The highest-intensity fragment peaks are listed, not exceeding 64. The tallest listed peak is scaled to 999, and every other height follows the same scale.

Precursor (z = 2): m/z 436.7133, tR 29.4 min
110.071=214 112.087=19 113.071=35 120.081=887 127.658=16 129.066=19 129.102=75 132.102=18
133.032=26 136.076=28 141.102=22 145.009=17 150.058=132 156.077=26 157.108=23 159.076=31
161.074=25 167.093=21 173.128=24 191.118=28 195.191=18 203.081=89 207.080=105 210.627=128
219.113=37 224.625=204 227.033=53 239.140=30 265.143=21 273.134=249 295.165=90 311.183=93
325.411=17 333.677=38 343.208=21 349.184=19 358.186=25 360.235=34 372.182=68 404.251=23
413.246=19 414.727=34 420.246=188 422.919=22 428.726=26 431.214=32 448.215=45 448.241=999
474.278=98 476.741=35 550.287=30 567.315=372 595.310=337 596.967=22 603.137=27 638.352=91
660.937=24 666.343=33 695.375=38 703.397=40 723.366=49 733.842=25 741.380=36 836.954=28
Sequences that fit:
- RPGHFAGM [confident]
Modifications: none
Theoretical neutral mass: 871.4123 Da
Precursor error: -0.3 ppm
Bond coverage: 5 of 7
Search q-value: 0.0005
Source protein: Monoglyceride lipase (MGLL, Q99685)
Taxon: Homo sapiens
Assigned peaks:
| m/z | ion |
|---|---|
| 150.058 | y1 |
| 207.080 | y2 |
| 311.183 | b3 |
| 448.241 | b4 |
| 224.625 | b4++ |
| 595.310 | b5 |
| 666.343 | b6 |
| 333.677 | b6++ |
| 723.366 | b7 |
| 431.214 | b4-NH3 |
| 420.246 | a4 |
| 567.315 | a5 |
| 638.352 | a6 |
| 695.375 | a7 |
| 129.066 | internal AG |
| 191.118 | internal FA-CO |
| 219.113 | internal FA |
| 110.071 | imm(H) |
| 112.087 | imm(R-NH3) |
| 120.081 | imm(F) |

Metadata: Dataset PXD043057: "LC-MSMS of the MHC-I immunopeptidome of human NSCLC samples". The sample was sourced from Homo sapiens. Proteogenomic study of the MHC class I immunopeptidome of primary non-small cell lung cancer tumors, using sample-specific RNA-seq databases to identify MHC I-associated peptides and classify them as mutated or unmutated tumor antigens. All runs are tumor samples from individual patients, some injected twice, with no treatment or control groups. Data were acquired on peptides that had not been treated with a protease. The instrument used was orbitrap.